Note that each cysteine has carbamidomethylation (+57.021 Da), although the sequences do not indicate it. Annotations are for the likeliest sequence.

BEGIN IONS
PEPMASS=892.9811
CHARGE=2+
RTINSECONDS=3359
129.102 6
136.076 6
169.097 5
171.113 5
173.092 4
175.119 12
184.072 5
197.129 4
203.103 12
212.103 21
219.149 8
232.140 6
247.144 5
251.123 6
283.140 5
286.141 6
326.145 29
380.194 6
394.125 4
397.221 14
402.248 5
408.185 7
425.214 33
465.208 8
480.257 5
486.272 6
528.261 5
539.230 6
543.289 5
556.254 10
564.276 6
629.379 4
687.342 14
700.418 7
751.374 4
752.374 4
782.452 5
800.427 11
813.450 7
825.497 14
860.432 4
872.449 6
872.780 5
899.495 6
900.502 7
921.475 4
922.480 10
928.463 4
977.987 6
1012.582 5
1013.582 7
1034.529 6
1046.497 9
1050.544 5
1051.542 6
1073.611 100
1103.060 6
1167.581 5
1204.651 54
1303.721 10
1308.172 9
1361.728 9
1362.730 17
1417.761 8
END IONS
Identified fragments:
y10 1073.61
y11 1204.65
internal VPNN 425.21
internal PNN 326.15
y1 175.12
internal PNNVM 556.25
y12 1303.72
b5-NH3 465.21
y13 1417.76
a2 129.10
imm Y 136.08
y2 232.14
b6-NH3 564.28
y4 402.25
y6 629.38
Leading candidate: GVPNNVMPYLAQVAVGR
How sure: high
Elemental formula: C79H129N23O22S
Calculated monoisotopic mass: 1783.9403 Da
Error: +4.1 ppm
Bonds covered: 8 of 16
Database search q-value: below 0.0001
Protein match: UDP-glucose 4-epimerase (galE, Q0RDT8)
Organism: Frankia alni
Neutral mass: 1783.948 Da
Residues whose order the peaks leave open: G1-N4, P8-A11, Q12-V13, A14-V15

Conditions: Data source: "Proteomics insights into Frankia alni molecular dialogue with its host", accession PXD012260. Sample from Frankia alni ACN14a. The protein sample was treated with trypsin for digestion. MS/MS acquired on Q Exactive.